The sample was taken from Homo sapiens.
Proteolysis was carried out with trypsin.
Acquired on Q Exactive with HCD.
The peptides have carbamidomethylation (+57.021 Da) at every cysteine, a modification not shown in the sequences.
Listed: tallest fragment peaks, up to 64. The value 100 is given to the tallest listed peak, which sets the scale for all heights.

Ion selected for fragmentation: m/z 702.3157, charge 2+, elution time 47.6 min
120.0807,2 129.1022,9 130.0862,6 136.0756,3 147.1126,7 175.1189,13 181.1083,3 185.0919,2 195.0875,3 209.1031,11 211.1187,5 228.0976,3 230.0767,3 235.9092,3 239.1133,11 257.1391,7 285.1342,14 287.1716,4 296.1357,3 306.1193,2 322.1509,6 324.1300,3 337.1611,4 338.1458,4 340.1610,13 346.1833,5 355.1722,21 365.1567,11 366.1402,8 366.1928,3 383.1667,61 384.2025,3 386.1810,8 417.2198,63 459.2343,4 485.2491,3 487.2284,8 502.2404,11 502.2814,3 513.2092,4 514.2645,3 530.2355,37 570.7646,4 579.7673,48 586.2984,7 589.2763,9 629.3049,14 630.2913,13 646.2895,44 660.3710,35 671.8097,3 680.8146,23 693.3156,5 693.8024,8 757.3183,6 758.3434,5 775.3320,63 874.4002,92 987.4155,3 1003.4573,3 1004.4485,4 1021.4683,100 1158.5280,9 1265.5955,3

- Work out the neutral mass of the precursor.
  By the relation M = (m/z − 1.00728) × 2, M is 1402.617 Da.

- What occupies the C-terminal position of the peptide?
  The residue is arginine (R).

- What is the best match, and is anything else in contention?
  [+43.0058]-TTHFVEGGDAGNR
Confidence: 85%

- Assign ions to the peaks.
  m/z 1021.4683: y10
m/z 874.4002: y9
m/z 417.2198: y4
m/z 775.3320: y8
m/z 383.1667: b3
m/z 579.7673: y11++
m/z 646.2895: y7
m/z 530.2355: b4
m/z 355.1722: a3
m/z 285.1342: HF internal
m/z 629.3049: b5
m/z 175.1189: y1
m/z 630.2913: y12++
m/z 365.1567: b3-H2O
m/z 502.2404: a4
m/z 239.1133: TH internal
m/z 1158.5280: y11
m/z 386.1810: THF internal
m/z 693.8024: p-NH3++
m/z 257.1391: HF-CO internal
m/z 757.3183: y8-H2O
m/z 758.3434: b6
m/z 693.3156: p-H2O++
m/z 211.1187: TH-CO internal
m/z 346.1833: y3
m/z 570.7646: y11-H2O++
m/z 1004.4485: y10-NH3
m/z 987.4155: b9
m/z 228.0976: b2-H2O
m/z 384.2025: HFV internal
m/z 485.2491: THFV internal
m/z 230.0767: GGD internal
m/z 1003.4573: y10-H2O
m/z 120.0807: F immonium

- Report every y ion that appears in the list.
  y1, y3, y4, y7, y8, y9, y10, y11 and y12.

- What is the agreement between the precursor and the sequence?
  Theoretical m/z 702.3186; mass error -4.1 ppm.